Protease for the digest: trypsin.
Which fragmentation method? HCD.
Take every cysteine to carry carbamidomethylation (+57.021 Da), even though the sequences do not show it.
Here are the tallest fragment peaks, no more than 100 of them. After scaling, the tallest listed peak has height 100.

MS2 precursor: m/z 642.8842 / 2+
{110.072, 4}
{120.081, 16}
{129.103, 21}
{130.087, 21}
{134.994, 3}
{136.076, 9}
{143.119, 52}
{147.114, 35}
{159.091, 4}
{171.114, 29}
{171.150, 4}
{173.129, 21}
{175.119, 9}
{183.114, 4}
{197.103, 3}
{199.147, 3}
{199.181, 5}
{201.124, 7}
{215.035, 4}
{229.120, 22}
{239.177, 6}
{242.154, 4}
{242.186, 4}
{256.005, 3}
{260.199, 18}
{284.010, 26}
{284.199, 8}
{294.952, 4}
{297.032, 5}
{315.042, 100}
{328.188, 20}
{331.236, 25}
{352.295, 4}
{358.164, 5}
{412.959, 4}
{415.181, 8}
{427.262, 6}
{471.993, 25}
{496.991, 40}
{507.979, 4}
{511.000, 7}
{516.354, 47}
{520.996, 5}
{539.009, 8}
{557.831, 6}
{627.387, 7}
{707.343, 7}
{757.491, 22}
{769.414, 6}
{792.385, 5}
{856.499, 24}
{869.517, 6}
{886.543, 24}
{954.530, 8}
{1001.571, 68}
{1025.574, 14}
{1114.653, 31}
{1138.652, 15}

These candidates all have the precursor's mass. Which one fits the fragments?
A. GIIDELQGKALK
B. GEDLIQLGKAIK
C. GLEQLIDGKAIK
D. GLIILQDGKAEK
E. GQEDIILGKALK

Result: A, GIIDELQGKALK. The b and y ion matches total 15 for A, 10 for B, 11 for C, 7 for D and 8 for E.

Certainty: 99%
Identified fragments: 147.114 is y1, 260.199 is y2, 331.236 is y3, 516.354 is y5, 757.491 is y7, 886.543 is y8, 1001.571 is y9, 1114.653 is y10, 557.831 is y10^2+, 171.114 is b2, 284.199 is b3, 769.414 is b7, 954.530 is b9, 1025.574 is b10, 1138.652 is b11, 129.103 is y1-18, 130.087 is y1-17, 242.186 is y2-18, 627.387 is y6-17, 869.517 is y8-17, 143.119 is a2, 201.124 is internal ID-28, 229.120 is internal ID, 358.164 is internal IDE